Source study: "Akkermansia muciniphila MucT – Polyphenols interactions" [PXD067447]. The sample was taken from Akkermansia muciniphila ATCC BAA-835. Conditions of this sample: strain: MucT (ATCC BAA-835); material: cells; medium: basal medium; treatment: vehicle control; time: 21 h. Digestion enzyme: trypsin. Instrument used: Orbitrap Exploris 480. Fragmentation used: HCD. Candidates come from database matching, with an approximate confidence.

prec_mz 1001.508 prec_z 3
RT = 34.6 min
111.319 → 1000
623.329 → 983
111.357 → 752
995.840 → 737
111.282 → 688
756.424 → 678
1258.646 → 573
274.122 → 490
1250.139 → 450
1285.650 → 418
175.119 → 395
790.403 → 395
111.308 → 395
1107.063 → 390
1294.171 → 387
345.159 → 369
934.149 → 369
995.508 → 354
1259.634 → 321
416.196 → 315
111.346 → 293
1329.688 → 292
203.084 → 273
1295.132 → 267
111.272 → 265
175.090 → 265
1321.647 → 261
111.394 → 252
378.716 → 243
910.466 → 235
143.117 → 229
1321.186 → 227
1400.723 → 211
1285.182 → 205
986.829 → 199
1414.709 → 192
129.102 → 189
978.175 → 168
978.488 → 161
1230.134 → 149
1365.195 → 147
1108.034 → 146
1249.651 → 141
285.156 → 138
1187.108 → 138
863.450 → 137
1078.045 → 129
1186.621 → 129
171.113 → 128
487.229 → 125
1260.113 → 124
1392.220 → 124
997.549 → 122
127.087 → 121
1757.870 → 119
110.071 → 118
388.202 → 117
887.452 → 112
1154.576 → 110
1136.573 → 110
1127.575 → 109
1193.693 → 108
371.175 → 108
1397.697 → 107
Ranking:
#1 AMAAAAGSTVNALGTAQRDALRDQMGWIR | probable
Modifications: none | Chemical formula: C125H208N42O40S2 | Neutral mass: 3001.502 Da | Order not fixed by the main ion series: A1-M2, T9-D19, A20-D23, Q24-I28
Peak assignments: {"internal-LG-CO": 143.12, "internal-LG": 171.11, "a2": 175.09, "y1": 175.12, "b2": 203.08, "b3": 274.12, "internal-VNA": 285.16, "b4": 345.16, "a5": 388.20, "b5": 416.20, "b6": 487.23, "y10^2+": 623.33, "y6": 790.40, "y26^3+": 910.47, "y27^3+": 934.15, "prec-H2O^3+": 995.51, "prec-NH3^3+": 995.84, "y19-NH3^2+": 1078.05, "b23^2+": 1107.06, "y20-NH3^2+": 1127.58, "y21^2+": 1186.62, "y22^2+": 1230.13, "y23-H2O^2+": 1249.65, "y23-NH3^2+": 1250.14, "y23^2+": 1258.65, "y24-NH3^2+": 1285.65, "y24^2+": 1294.17, "y25-NH3^2+": 1321.19, "y25^2+": 1329.69, "y26^2+": 1365.20, "y27-NH3^2+": 1392.22, "y27^2+": 1400.72, "b28^2+": 1414.71, "b19": 1757.87}